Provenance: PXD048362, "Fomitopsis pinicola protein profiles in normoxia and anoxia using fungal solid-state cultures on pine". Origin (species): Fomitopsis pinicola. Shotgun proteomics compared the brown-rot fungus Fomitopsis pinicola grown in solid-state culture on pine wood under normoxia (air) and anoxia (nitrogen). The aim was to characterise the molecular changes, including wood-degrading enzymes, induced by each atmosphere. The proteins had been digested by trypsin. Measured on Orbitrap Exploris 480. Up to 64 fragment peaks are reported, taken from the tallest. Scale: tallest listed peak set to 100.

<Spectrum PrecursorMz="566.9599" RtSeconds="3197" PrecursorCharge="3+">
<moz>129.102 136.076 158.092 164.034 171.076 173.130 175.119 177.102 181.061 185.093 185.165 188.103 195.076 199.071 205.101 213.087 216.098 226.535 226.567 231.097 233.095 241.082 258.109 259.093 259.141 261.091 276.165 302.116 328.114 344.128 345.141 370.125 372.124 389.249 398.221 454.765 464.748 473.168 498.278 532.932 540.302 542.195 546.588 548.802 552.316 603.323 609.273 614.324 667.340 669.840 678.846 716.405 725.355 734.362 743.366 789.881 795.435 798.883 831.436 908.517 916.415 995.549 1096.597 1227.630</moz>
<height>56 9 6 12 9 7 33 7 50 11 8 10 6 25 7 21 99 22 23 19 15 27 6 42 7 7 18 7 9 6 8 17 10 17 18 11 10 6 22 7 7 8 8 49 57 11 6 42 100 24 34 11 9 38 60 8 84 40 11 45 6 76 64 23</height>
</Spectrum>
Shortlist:
1) LGVIVDLSHTSDDTAR (toss-up)
Precursor neutral mass: 1697.858 Da
Peaks accounted for: 175.12 y1+ +R; 609.27 y11++; 158.09 y1-NH3+
Further peaks fit a co-eluting peptide: SQEEMTSLKDYITR (3+), giving 216.10 b2+; 276.17 y2+; 345.14 b3+; 389.25 y3+; 552.32 y4+; 667.34 y5+; 795.44 y6+; 908.52 y7+; 995.55 y8+; 1096.60 y9+